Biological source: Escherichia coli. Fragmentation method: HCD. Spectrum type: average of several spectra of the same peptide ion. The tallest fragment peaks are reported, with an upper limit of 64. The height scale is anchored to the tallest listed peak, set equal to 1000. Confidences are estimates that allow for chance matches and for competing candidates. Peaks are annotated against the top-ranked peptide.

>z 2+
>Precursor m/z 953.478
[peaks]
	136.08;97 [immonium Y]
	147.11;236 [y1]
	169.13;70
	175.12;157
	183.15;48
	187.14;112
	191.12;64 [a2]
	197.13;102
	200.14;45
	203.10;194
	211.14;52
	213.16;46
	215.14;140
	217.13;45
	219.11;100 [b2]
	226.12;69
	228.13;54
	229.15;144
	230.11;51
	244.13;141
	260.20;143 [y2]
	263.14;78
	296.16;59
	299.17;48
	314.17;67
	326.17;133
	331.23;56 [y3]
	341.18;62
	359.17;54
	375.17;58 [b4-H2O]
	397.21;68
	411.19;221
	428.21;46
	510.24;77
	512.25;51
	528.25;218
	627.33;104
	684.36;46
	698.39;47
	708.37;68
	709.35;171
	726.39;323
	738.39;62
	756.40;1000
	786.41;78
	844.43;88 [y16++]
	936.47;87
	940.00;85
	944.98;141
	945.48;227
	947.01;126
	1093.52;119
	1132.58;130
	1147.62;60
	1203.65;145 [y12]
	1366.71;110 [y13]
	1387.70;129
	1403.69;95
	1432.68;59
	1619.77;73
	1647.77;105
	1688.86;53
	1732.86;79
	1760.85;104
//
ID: FASSFYGPFREAAGSALK
Confidence in the match: 90%
Stretches of unproven order: F1-A2, S3-F5, G7-S15